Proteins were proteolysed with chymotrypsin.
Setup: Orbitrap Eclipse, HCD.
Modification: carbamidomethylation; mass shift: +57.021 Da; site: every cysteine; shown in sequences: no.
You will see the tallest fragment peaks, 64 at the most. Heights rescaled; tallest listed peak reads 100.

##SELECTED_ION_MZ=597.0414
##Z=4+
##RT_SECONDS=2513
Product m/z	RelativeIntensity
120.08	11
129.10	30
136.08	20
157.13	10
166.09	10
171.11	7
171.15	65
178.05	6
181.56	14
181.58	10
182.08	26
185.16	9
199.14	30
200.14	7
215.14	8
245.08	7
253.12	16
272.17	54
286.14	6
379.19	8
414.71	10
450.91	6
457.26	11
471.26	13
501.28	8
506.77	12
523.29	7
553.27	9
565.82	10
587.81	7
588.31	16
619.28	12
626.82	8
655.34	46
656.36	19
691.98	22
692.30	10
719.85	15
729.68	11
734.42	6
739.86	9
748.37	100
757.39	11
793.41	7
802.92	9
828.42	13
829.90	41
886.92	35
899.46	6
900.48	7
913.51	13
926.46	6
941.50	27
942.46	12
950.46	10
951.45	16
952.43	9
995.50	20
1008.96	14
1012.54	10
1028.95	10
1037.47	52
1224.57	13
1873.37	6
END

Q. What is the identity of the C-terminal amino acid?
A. Arginine, i.e. R.

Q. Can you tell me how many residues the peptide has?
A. A total of 22 residues.

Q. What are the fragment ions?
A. Imm-Y (136.08); IG internal (171.11); a2 (171.15); b2 (199.14); DE internal (245.08); y2 (272.17); y11++ (626.82); y12++ (655.34); y19+++ (691.98); y13++ (719.85); y20+++ (729.68); y14-NH3++ (739.86); y14++ (748.37); y15++ (829.90); y16++ (886.92); y17++ (951.45); y18++ (1008.96); y19-NH3++ (1028.95); y19++ (1037.47)

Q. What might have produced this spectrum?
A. VVIGDENYGEGSSREHAALEPR (confidence 0.99)

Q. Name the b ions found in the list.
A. b2.